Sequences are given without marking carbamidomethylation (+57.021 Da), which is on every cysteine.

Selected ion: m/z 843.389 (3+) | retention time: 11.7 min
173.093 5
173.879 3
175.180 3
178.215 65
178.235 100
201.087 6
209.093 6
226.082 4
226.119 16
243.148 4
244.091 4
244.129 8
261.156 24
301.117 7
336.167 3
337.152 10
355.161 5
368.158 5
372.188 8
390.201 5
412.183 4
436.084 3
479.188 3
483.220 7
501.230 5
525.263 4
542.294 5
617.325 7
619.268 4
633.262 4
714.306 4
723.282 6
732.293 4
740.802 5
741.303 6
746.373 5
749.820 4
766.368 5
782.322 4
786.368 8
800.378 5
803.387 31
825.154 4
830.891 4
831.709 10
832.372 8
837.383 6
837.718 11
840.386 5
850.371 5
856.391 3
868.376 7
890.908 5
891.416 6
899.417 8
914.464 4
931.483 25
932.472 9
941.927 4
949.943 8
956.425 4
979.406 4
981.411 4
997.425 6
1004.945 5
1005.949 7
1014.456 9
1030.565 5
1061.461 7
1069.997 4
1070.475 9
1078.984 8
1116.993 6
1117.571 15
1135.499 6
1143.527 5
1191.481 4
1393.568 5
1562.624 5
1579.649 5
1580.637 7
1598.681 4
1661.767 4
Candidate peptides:
1. ENKEETHENNGESVKGENLENK | 99%
Theoretical neutral mass: 2527.1423 Da
Intensity explained: 52%
Bonds covered: 16 of 21
Precursor neutral mass: 2527.145 Da
Order taken from the database: N9-E12, N18-L19, N21-K22
Explained peaks: 226.082 b(2)-H2O, 244.091 b(2), 244.129 y(2)-NH3, 261.156 y(2), 301.117 int(NGE), 355.161 b(3)-NH3, 368.158 int(ETH), 372.188 b(3), 390.201 y(3), 483.220 b(4)-H2O, 501.230 b(4), 617.325 y(5), 633.262 b(11)-NH3²⁺, 714.306 b(6)-NH3, 740.802 b(13)-H2O²⁺, 741.303 b(13)-NH3²⁺, 746.373 y(6), 749.820 b(13)²⁺, 766.368 y(14)²⁺, 786.368 y(7)-NH3, 800.378 y(21)³⁺, 803.387 y(7), 830.891 y(15)²⁺, 837.383 parent-H2O³⁺, 837.718 parent-NH3³⁺, 840.386 a(7), 850.371 b(7)-H2O, 868.376 b(7), 890.908 y(16)-NH3²⁺, 891.416 y(16)-NH3²⁺ M+1, 899.417 y(16)²⁺, 914.464 y(8)-NH3, 931.483 y(8), 949.943 y(17)²⁺, 956.425 b(17)²⁺, 979.406 b(8)-H2O, 997.425 b(8), 1004.945 b(18)-NH3²⁺, 1005.949 y(18)-NH3²⁺, 1014.456 y(18)²⁺, 1030.565 y(9), 1061.461 b(19)-NH3²⁺, 1069.997 b(19)²⁺, 1070.475 y(19)-NH3²⁺, 1078.984 y(19)²⁺, 1117.571 y(10), 1393.568 b(12)-H2O, 1579.649 b(14)-H2O, 1580.637 b(14)-NH3

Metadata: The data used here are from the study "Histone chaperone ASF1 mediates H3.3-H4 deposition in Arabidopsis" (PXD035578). Species: Arabidopsis thaliana. Experimental condition: strain: Col-0; method: IP-MS, 140 min gradient, Orbitrap. The peptides result from digestion with trypsin. Precursors were fragmented using HCD.